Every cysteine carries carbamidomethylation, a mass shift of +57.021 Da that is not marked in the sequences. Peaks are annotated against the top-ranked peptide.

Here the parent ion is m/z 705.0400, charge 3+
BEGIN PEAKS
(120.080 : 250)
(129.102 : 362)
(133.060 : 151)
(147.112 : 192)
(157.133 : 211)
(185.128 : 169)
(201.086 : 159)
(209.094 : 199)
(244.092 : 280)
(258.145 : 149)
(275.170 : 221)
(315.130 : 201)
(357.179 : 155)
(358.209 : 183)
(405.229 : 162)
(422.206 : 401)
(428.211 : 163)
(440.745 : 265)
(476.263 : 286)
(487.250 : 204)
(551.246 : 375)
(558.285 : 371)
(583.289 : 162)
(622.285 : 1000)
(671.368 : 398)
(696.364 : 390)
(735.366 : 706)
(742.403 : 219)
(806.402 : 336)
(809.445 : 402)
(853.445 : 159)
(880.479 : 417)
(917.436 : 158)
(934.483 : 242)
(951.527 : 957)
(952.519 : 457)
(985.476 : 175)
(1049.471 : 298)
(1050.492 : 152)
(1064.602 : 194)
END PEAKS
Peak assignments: y1-H2O (129.102), y1 (147.112), int LA-CO (157.133), int LA (185.128), int AE (201.086), int DQ (244.092), y2-NH3 (258.145), y2 (275.170), int DQA (315.130), y3-CH4SO (358.209), b7++ (405.229), y3 (422.206), int AIDQ (428.211), b8++ (440.745), b9++ (476.263), y4-CH4SO (487.250), y4 (551.246), y5-CH4SO (558.285), y5 (622.285), y6-CH4SO (671.368), b6 (696.364), y6 (735.366), y7-CH4SO (742.403), y7 (806.402), b7 (809.445), b8 (880.479), y8-NH3 (917.436), b9-NH3 (934.483), b9 (951.527), b10 (1064.602)
Best hit: KNNPELLAAIDQAIAEM[+15.9949]QK (0.99)
Mods: oxidation on M17
Calculated mass: 2112.0885 Da
Cleavages seen: 12 of 18
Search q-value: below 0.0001
Observed mass: 2112.098 Da

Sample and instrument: The proteins were cleaved with trypsin. Peptides were fragmented with HCD and the spectra were recorded on Q Exactive.